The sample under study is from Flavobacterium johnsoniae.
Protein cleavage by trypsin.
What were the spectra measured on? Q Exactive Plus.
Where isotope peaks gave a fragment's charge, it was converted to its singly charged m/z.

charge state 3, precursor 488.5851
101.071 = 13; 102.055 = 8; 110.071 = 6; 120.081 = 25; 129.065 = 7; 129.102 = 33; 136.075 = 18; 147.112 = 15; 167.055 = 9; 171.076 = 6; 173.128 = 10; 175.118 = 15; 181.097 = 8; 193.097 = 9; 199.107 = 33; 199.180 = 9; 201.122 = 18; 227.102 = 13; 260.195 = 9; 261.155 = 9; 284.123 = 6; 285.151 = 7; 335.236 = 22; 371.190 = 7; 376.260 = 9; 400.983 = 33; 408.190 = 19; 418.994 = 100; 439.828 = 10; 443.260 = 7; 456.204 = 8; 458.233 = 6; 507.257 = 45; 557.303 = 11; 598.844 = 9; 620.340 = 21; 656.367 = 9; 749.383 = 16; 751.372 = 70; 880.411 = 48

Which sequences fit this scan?
ISTSPTQEIVM[+15.9949]NK (0.99)

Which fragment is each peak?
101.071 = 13 [imm Q]; 102.055 = 8 [imm E]; 110.071 = 6 [?]; 120.081 = 25 [?]; 129.065 = 7 [?]; 129.102 = 33 [y1-H2O]; 136.075 = 18 [?]; 147.112 = 15 [y1]; 167.055 = 9 [?]; 171.076 = 6 [?]; 173.128 = 10 [a2]; 175.118 = 15 [?]; 181.097 = 8 [?]; 193.097 = 9 [?]; 199.107 = 33 [?]; 199.180 = 9 [?]; 201.122 = 18 [b2]; 227.102 = 13 [?]; 260.195 = 9 [?]; 261.155 = 9 [y2]; 284.123 = 6 [?]; 285.151 = 7 [?]; 335.236 = 22 [?]; 371.190 = 7 [b4-H2O]; 376.260 = 9 [?]; 400.983 = 33 [?]; 408.190 = 19 [y3]; 418.994 = 100 [?]; 439.828 = 10 [?]; 443.260 = 7 [y4-CH4SO]; 456.204 = 8 [internal-PTQE]; 458.233 = 6 [?]; 507.257 = 45 [y4]; 557.303 = 11 [?]; 598.844 = 9 [?]; 620.340 = 21 [y5]; 656.367 = 9 [?]; 749.383 = 16 [y6]; 751.372 = 70 [?]; 880.411 = 48 [?]

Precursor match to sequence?
Error in ppm: -0.2 (calculated m/z 488.5852).